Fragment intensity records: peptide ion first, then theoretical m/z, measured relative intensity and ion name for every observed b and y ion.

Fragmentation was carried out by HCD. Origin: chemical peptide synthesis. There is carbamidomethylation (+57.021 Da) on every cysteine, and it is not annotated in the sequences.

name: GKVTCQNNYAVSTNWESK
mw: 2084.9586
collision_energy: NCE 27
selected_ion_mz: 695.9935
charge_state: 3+
ProductMz | Int. | Ion
----- | ----- | -----
147.11 | 24 | y1
186.12 | 13 | b2
234.14 | 11 | y2
451.71 | 9 | b8++
533.24 | 18 | b9++
568.76 | 12 | b10++
663.31 | 19 | y5
674.33 | 9 | b6
764.36 | 14 | y6
788.37 | 12 | b7
851.39 | 100 | y7
902.41 | 12 | b8
950.46 | 66 | y8
1021.49 | 33 | y9
1136.52 | 18 | b10
1184.56 | 8 | y10
//

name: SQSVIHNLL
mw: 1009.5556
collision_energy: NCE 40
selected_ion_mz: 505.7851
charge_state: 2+
ProductMz | Int. | Ion
----- | ----- | -----
132.10 | 18 | y1
216.10 | 100 | b2
245.19 | 7 | y2
303.13 | 16 | b3
326.67 | 3 | b6++
359.23 | 3 | y3
402.20 | 4 | b4
496.29 | 66 | y4
609.37 | 12 | y5
652.34 | 6 | b6
708.44 | 4 | y6
766.38 | 9 | b7
795.47 | 13 | y7
//

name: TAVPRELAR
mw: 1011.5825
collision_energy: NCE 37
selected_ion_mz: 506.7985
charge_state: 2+
ProductMz | Int. | Ion
----- | ----- | -----
173.09 | 100 | b2
175.12 | 63 | y1
246.16 | 3 | y2
272.16 | 8 | b3
359.24 | 15 | y3
371.22 | 37 | y6++
420.76 | 9 | y7++
456.27 | 9 | y8++
488.28 | 13 | y4
525.31 | 5 | b5
644.38 | 1 | y5
654.36 | 8 | b6
741.44 | 13 | y6
767.44 | 8 | b7
838.48 | 16 | b8
840.51 | 2 | y7
//